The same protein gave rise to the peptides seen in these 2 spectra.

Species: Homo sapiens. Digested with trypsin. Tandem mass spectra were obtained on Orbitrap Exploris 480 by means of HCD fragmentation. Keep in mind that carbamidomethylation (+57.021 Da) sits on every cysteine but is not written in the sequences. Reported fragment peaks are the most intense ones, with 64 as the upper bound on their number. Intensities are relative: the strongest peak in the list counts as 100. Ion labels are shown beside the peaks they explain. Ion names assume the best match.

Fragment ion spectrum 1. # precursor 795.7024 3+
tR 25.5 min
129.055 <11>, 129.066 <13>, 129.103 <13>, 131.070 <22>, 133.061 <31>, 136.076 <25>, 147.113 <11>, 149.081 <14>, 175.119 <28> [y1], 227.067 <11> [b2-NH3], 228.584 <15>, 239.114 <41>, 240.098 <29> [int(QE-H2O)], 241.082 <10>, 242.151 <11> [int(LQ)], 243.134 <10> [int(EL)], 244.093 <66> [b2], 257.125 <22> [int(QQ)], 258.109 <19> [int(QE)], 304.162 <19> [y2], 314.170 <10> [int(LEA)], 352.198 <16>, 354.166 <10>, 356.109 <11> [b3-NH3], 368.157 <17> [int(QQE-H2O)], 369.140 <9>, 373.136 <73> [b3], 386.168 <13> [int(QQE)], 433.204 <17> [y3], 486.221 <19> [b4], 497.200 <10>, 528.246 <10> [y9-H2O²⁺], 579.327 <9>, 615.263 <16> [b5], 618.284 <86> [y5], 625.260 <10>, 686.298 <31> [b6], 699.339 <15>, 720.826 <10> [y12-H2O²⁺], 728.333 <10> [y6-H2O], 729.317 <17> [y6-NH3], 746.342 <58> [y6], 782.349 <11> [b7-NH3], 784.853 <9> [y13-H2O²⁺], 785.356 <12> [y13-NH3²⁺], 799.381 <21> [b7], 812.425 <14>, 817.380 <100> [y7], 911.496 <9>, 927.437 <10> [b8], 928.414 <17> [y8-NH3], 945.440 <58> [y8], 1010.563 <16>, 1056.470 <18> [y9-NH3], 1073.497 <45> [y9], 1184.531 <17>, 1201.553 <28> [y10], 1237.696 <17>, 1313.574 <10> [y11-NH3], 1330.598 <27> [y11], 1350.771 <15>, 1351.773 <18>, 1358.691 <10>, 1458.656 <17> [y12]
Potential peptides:
- DQELEALQQEQQQAQGQEER (99%)

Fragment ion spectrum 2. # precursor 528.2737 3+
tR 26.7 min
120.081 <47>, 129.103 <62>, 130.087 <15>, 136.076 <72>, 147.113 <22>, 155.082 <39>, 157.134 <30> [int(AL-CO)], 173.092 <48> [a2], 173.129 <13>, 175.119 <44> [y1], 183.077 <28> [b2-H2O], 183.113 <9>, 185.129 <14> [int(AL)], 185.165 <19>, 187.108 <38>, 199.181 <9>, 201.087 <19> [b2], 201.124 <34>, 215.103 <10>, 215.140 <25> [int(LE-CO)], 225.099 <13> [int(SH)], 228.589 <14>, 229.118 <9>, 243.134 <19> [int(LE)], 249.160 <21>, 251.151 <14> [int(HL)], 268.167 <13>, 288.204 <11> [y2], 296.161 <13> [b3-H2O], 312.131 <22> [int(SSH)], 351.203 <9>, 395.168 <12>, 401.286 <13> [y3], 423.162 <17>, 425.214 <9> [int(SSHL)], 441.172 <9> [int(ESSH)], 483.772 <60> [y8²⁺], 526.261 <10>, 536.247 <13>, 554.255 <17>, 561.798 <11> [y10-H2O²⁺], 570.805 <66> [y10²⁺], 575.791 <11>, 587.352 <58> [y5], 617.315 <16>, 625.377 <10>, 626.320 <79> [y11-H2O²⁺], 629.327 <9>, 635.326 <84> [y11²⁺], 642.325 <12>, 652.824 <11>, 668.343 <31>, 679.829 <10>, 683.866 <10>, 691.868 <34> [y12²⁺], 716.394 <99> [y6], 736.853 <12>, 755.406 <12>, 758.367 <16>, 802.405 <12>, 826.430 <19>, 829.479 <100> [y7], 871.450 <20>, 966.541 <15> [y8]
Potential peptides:
- EALESSHLEGELLR (99%)

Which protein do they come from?
Centrosome-associated protein CEP250 (CEP250, Q9BV73).